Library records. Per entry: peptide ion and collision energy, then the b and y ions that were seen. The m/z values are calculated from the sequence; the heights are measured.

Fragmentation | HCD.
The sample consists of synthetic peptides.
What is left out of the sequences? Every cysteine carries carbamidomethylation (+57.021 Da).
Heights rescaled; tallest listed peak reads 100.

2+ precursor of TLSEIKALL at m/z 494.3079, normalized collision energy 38
132.1019 56 y1
215.1390 100 b2
245.1860 21 y2
302.1711 20 b3
431.2137 11 b4
444.3181 78 y4
557.4021 29 y5
686.4447 7 y6
743.4298 20 b7
773.4767 27 y7

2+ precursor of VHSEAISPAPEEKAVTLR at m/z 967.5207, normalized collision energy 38
175.1190 7 y1
237.1346 100 b2
288.2030 3 y2
324.1666 20 b3
389.2507 3 y3
453.2092 16 b4
488.3191 2 y4
521.7982 6 y9²⁺
524.2463 43 b5
559.3562 9 y5
637.3304 11 b6
687.4512 17 y6
724.3624 7 b7
816.4938 14 y7
917.9865 3 y17²⁺
1042.5891 31 y9
1113.6262 14 y10
1210.6790 78 y11
1297.7111 78 y12
1410.7952 19 y13
1481.8323 16 y14
1610.8748 7 y15
1697.9069 10 y16

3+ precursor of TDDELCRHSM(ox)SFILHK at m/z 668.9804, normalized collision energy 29
147.1128 100 y1
217.0819 42 b2
284.1717 45 y2
332.1089 21 b3
397.2558 10 y3
461.1514 19 b4
514.2167 25 b8²⁺
557.7327 19 b9²⁺
631.2504 17 b10²⁺
636.3375 9 y10²⁺
674.7665 9 b11²⁺
744.4403 14 y6
748.3007 53 b12²⁺
804.8427 75 b13²⁺
837.4161 33 y13²⁺
861.3847 53 b14²⁺
891.4757 12 y7
894.9296 35 y14²⁺
929.9142 14 b15²⁺
952.4431 34 y15²⁺
978.5077 12 y8
1721.7622 10 b14

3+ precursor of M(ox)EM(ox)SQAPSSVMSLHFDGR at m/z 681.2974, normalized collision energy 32
175.1190 5 y1
232.1404 48 y2
277.0853 29 b2
316.1510 12 y5²⁺
347.1674 9 y3
416.2090 3 y7²⁺
424.1207 19 b3
481.7293 8 y8²⁺
494.2358 26 y4
574.7795 8 y10²⁺
618.2955 12 y11²⁺
631.2947 47 y5
639.2113 3 b5
666.8219 100 y12²⁺
702.3405 36 y13²⁺
710.2484 20 b6
744.3787 13 y6
809.8857 15 y15²⁺
831.4108 44 y7
962.4512 41 y8
1061.5197 11 y9
1148.5518 13 y10
1235.5837 9 y11
1332.6365 22 y12
1403.6736 3 y13

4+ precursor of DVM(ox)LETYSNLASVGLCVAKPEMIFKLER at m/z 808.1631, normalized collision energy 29
175.1190 9 y1
215.1026 22 b2
362.1380 100 b3
417.2456 4 y3
475.2221 20 b4
581.8181 10 y9²⁺
597.6600 5 y15³⁺
604.2647 15 b5
630.6829 4 y16³⁺
645.8655 9 y10²⁺
659.6935 8 y17³⁺
681.3841 9 y11²⁺
683.3726 7 y18³⁺
692.4090 7 y5
705.3124 10 b6
730.9183 8 y12²⁺
788.0922 9 y21³⁺
810.9337 24 y13²⁺
842.4467 9 y22³⁺
867.4757 12 y14²⁺
876.1292 6 y23³⁺
895.9864 92 y15²⁺
945.5206 33 y16²⁺
989.0366 74 y17²⁺
1024.5552 73 y18²⁺
1081.0972 21 y19²⁺
1138.1187 13 y20²⁺
1162.6289 34 y9
1181.6348 19 y21²⁺

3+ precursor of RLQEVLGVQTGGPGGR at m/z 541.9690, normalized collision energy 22
175.1190 1 y1
193.6110 4 y4²⁺
222.1217 1 y5²⁺
232.1404 2 y2
250.6324 1 y6²⁺
301.1562 15 y7²⁺
313.6847 7 b5²⁺
365.1855 29 y8²⁺
370.2267 8 b6²⁺
386.2146 18 y4
398.7374 29 b7²⁺
414.7198 3 y9²⁺
443.2305 36 y10²⁺
443.2361 36 y5
448.2716 50 b8²⁺
499.7725 5 y11²⁺
500.2576 95 y6
512.3009 14 b9²⁺
527.2936 8 b4
562.8248 54 b10²⁺
591.3355 3 b11²⁺
601.3052 100 y7
619.8462 4 b12²⁺
626.3621 28 b5
729.3638 56 y8
739.4461 37 b6
796.4676 85 b7
828.4323 2 y9
885.4537 9 y10
895.5359 53 b8
998.5378 2 y11
1023.5945 16 b9

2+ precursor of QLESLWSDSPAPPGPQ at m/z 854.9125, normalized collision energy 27
147.0764 1 y1
242.1499 2 b2
244.1292 13 y2
301.1506 2 y3
371.1925 2 b3
398.2034 11 y4
458.2245 1 b4
495.2562 100 y5
566.2933 1 y6
571.3086 3 b5
663.3461 5 y7
750.3781 5 y8
757.3879 4 b6
844.4199 2 b7
865.4050 1 y9
952.4371 5 y10
959.4469 2 b8
1046.4789 4 b9
1138.5164 4 y11
1143.5317 1 b10
1214.5688 9 b11
1311.6216 1 b12
1465.6958 1 b14

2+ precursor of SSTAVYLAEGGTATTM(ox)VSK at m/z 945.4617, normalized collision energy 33
147.1128 10 y1
234.1448 33 y2
276.1190 12 b3
333.2133 15 y3
347.1561 75 b4
446.2245 52 b5
480.2487 22 y4
581.2963 40 y5
609.2878 21 b6
682.3440 28 y6
722.3719 12 b7
753.3811 24 y7
793.4091 4 b8
854.4288 18 y8
911.4503 33 y9
968.4717 100 y10
1097.5143 60 y11
1168.5514 93 y12
1281.6355 42 y13
1444.6989 41 y14
1543.7672 4 y15

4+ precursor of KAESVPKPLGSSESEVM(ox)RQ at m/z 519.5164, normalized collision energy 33
147.0764 18 y1
200.1394 9 b2
225.6101 3 y3²⁺
275.1443 28 y4²⁺
303.1775 30 y2
329.1819 13 b3
339.6656 2 y5²⁺
370.7187 1 b7²⁺
383.1816 9 y6²⁺
416.2140 14 b4
419.2451 2 b8²⁺
450.2129 100 y3
466.5805 3 b14³⁺
475.7871 5 b9²⁺
504.2979 5 b10²⁺
515.2824 77 b5
547.8138 11 b11²⁺
549.2814 93 y4
591.3299 20 b12²⁺
612.3351 5 b6
643.6630 2 b18³⁺
655.8512 26 b13²⁺
678.3239 26 y5
699.3672 16 b14²⁺
732.3616 1 y13²⁺
740.4301 6 b7
763.8885 16 b15²⁺
765.3560 32 y6
894.3986 2 y7
950.5670 1 b9
1094.6205 1 b11

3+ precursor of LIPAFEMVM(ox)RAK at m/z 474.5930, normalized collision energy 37
147.1128 42 y1
218.1499 13 y2
227.1754 65 b2
374.2510 41 y3
376.2013 26 y6²⁺
440.7226 20 y7²⁺
514.2568 55 y8²⁺
521.2864 61 y4
549.7754 51 y9²⁺
598.3018 30 y10²⁺
620.3549 74 y5
751.3953 100 y6
880.4379 67 y7
1027.5063 50 y8
1098.5435 33 y9

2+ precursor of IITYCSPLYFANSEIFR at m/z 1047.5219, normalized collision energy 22
175.1190 6 y1
227.1754 14 b2
322.1874 14 y2
328.2231 19 b3
435.2714 8 y3
491.2864 8 b4
564.3140 6 y4
651.3171 25 b5
678.8510 8 y11²⁺
722.3670 7 y12²⁺
738.3491 22 b6
765.3890 18 y6
802.3823 12 y13²⁺
835.4019 3 b7
836.4261 34 y7
883.9140 30 y14²⁺
934.4378 67 y15²⁺
948.4859 12 b8
983.4945 53 y8
990.9799 7 y16²⁺
1111.5492 16 b9
1146.5579 30 y9
1258.6177 8 b10
1259.6418 7 y10
1329.6548 5 b11
1356.6947 100 y11
1443.6978 64 b12
1443.7267 64 y12
1530.7297 3 b13
1603.7573 42 y13
1659.7723 2 b14
1766.8207 10 y14
1772.8564 2 b15
1867.8684 11 y15
1919.9248 1 b16

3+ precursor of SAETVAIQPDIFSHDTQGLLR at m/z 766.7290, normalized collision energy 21
159.0764 11 b2
175.1190 1 y1
288.1190 12 b3
288.2030 1 y2
389.1667 14 b4
458.3085 1 y4
488.2351 16 b5
513.7700 1 y9²⁺
559.2722 13 b6
586.3671 1 y5
587.3042 1 y10²⁺
643.8462 2 y11²⁺
672.3563 6 b7
687.4148 1 y6
701.3597 1 y12²⁺
749.8860 38 y13²⁺
800.4149 2 b8
802.4418 1 y7
813.9153 26 y14²⁺
870.4574 43 y15²⁺
897.4677 2 b9
905.9760 100 y16²⁺
939.5007 1 y8
955.5101 22 y17²⁺
1006.0340 17 y18²⁺
1026.5327 1 y9
1062.5341 1 b20²⁺
1070.5553 5 y19²⁺
1125.5786 1 b11
1173.6011 1 y10
1286.6852 1 y11
1401.7122 1 y12
1498.7649 2 y13

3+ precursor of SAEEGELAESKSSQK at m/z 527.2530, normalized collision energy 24
147.1128 1 y1
159.0764 31 b2
275.1714 1 y2
288.1190 9 b3
332.6848 2 y6²⁺
362.2034 1 y3
397.2061 2 y7²⁺
417.1616 3 b4
432.7247 6 y8²⁺
449.2354 2 y4
474.1831 1 b5
489.2667 10 y9²⁺
553.7880 3 y10²⁺
577.3304 1 y5
582.2988 40 y11²⁺
603.2256 1 b6
646.8201 44 y12²⁺
664.3624 2 y6
711.3414 100 y13²⁺
716.3098 1 b7
717.3232 1 b14²⁺
746.8599 8 y14²⁺
787.3469 1 b8
793.4050 2 y7
864.4421 2 y8
977.5262 1 y9
1163.5902 1 y11

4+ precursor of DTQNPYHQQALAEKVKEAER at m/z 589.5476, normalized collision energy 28
175.1190 6 y1
217.0819 16 b2
304.1616 1 y2
316.6718 1 y5²⁺
345.1405 4 b3
366.2060 2 y6²⁺
375.1987 2 y3
415.2383 1 y11³⁺
430.2534 5 y7²⁺
459.1834 6 b4
494.7747 3 y8²⁺
500.6107 1 y13³⁺
504.2412 4 y4
530.2933 9 y9²⁺
546.2971 19 y14³⁺
586.8353 11 y10²⁺
600.6515 12 y15³⁺
622.3539 11 y11²⁺
632.3362 9 y5
633.0024 100 y16³⁺
671.0167 63 y17³⁺
686.3832 6 y12²⁺
713.7029 20 y18³⁺
731.4046 5 y6
750.4125 8 y13²⁺
818.9419 11 y14²⁺
859.4996 2 y7
900.4736 3 y15²⁺
948.9999 5 y16²⁺
988.5422 1 y8
1059.5793 1 y9